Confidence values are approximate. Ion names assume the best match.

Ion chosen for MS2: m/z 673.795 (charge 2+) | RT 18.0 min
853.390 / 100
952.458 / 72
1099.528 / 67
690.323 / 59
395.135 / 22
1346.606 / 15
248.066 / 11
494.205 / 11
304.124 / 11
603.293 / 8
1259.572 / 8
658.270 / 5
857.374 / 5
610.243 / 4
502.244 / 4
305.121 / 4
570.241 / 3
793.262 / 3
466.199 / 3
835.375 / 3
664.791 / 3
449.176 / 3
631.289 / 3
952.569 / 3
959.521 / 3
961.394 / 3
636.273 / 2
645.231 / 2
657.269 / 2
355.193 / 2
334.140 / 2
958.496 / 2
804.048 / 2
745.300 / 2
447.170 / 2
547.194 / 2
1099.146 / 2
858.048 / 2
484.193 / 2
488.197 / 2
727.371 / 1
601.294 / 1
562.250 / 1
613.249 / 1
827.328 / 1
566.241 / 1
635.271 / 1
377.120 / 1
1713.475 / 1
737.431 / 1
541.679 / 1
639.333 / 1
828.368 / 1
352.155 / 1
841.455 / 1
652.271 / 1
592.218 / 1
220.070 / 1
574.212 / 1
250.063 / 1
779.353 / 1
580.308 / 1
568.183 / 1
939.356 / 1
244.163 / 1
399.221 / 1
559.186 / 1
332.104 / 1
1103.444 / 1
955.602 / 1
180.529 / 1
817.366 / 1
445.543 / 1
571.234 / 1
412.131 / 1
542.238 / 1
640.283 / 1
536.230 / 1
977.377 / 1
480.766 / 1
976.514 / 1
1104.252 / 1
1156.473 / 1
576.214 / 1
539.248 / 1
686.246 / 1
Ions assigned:
244.16 y(2)
502.24 y(4)
603.29 y(5)
690.32 y(6)
853.39 y(7)
952.46 y(8)
1099.53 y(9)
1259.57 y(10)
248.07 b(2)
395.14 b(3)
494.21 b(4)
657.27 b(5)
1103.44 b(9)
355.19 y(3)-H2O
835.38 y(7)-H2O
827.33 b(7)-H2O
664.79 precursor-H2O^2+
447.17 STEE internal
Peptide candidates:
- SC(cam)FVYSTEEPK [99%]
Molecular formula: C59H87N13O21S
Calculated monoisotopic mass: 1345.5860 Da
Intensity explained: 73%
Cleavages seen: 8 of 10
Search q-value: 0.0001
Source protein: Mitochondrial intermembrane space import and assembly protein 40 (PDIGIT_LOCUS7166, A0A9W4UG68)
Position in protein: 173-183
Organism: Periconia digitata
Neutral mass: 1345.575 Da
Cleavage: one end was not made by the enzyme
Order taken from the database: P10-K11

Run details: The biological source of the sample is Periconia digitata. Recorded for this sample: strain: Y3 (CNCM I-4278); material: mycelium. Proteins were subjected to digestion with trypsin. MS/MS acquired on timsTOF Pro.